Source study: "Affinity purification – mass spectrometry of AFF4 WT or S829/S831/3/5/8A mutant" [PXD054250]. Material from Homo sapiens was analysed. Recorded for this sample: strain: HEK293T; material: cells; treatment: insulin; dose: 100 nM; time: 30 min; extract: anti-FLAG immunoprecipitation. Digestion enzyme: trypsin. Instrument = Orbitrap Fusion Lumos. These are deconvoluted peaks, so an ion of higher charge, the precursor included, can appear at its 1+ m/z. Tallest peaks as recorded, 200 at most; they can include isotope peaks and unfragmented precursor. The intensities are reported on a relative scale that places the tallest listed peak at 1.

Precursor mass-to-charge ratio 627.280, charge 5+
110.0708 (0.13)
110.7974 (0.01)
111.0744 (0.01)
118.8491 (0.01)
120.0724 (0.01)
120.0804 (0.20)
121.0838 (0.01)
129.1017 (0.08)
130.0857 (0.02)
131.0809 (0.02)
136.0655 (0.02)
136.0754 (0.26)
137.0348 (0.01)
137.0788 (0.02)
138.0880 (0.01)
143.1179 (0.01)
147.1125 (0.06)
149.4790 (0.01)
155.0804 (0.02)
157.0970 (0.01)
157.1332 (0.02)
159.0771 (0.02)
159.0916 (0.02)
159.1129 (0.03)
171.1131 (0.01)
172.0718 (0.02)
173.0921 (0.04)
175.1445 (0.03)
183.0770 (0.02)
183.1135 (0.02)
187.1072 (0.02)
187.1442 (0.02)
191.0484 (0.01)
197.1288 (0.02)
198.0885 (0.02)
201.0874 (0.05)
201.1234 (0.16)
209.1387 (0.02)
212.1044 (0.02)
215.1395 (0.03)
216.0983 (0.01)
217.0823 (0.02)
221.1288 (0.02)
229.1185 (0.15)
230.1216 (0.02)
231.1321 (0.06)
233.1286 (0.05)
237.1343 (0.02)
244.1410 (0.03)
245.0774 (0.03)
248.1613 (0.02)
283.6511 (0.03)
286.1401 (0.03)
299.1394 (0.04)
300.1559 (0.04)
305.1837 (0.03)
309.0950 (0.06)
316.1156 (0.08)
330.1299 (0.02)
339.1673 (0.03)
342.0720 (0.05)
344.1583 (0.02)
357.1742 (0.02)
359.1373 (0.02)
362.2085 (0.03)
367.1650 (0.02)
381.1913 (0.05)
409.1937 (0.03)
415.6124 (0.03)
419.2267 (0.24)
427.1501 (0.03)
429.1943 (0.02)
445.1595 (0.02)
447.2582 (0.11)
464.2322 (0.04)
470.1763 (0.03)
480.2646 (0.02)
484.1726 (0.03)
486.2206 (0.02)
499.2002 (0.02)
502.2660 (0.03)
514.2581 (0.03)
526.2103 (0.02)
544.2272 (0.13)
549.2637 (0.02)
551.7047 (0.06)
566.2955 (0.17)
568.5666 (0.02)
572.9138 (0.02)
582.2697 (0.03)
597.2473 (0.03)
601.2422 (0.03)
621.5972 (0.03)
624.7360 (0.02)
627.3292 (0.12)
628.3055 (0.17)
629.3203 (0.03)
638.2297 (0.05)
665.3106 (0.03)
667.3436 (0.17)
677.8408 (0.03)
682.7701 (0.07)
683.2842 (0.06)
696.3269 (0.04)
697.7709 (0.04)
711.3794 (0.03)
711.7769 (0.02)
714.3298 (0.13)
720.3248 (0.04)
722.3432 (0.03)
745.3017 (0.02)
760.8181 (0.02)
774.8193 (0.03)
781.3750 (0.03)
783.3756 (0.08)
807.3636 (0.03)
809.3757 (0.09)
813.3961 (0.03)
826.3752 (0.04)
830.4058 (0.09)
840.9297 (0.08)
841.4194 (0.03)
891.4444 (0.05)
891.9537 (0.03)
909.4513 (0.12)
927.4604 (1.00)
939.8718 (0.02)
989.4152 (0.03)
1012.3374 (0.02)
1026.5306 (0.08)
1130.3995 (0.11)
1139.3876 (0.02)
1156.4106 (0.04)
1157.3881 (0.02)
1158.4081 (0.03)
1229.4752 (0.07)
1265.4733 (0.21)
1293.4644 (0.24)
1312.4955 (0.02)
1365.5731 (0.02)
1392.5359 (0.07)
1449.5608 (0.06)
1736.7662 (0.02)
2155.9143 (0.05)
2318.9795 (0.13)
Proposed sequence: VEAEDVGVYYC[+125.0477]M[+15.9949]QQREYPYTFGGGTK isolated at M+1
Conf.: 85%
Other candidates: none
Precursor neutral mass: 3131.364 Da (M+1 peak)
Ion assignments: {"120.08": "imm F", "121.08": "imm F isotope", "129.10": "y1-H2O", "130.09": "y1-NH3", "131.08": "internal GT-CO", "136.08": "imm Y", "137.08": "imm Y isotope", "147.11": "y1", "157.10": "internal VG", "159.08": "internal GT", "172.07": "internal GGG", "173.09": "y4-NH3 2+", "183.08": "internal EA-H2O", "198.09": "internal GGT-H2O", "201.09": "internal EA", "201.12": "a2", "216.10": "internal GGT", "217.08": "internal ED-CO", "229.12": "b2", "230.12": "b2 isotope", "231.13": "y2-NH3", "245.08": "internal ED", "248.16": "y2", "283.65": "y6 2+", "300.16": "b3", "305.18": "y3", "316.12": "internal AED", "330.13": "internal EAE", "362.21": "y4", "419.23": "y5", "429.19": "b4", "445.16": "internal EAED", "464.23": "y9 2+", "526.21": "b5-H2O", "544.23": "b5", "549.26": "y6-NH3", "566.30": "y6", "667.34": "y7", "781.38": "b8-H2O", "830.41": "y8", "909.45": "y9-H2O", "927.46": "y9"}